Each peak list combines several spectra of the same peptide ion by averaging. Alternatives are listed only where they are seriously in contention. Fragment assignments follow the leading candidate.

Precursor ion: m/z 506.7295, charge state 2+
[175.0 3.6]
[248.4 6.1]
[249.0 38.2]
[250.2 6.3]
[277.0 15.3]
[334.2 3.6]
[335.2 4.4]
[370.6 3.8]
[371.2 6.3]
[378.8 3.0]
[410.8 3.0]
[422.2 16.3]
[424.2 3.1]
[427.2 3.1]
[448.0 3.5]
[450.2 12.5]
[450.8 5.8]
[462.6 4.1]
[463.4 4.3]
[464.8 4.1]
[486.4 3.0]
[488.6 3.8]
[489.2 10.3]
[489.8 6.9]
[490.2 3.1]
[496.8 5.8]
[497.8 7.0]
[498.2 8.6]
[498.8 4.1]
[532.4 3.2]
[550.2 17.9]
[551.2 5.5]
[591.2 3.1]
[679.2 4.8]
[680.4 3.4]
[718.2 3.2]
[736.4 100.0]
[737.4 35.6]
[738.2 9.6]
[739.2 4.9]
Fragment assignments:
ion	m/z
y1 +R	175.0
y2 +C[+57.0215]	335.2
y3 +S	422.2
y4 +Q	550.2
y5 +E	679.2
y6 +G	736.4
y7 2+ +Y	450.2
b2 +LY	277.0
b3 +G	334.2
b4 +E	463.4
b5 +Q	591.2
a2	249.0
y4 isotope	551.2
y6 isotope	737.4
Plausible peptides: {"LYGEQSC[+57.0215]R": "99%"}
Elemental formula: C41H65N13O15S | Calculated monoisotopic mass: 1011.4444 Da | Matched intensity: 67% | Residues the ladder does not order: none

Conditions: The sample is from Danio rerio. For these spectra the fragmentation method was CID. Expect fragment mass errors of up to 0.5 m/z.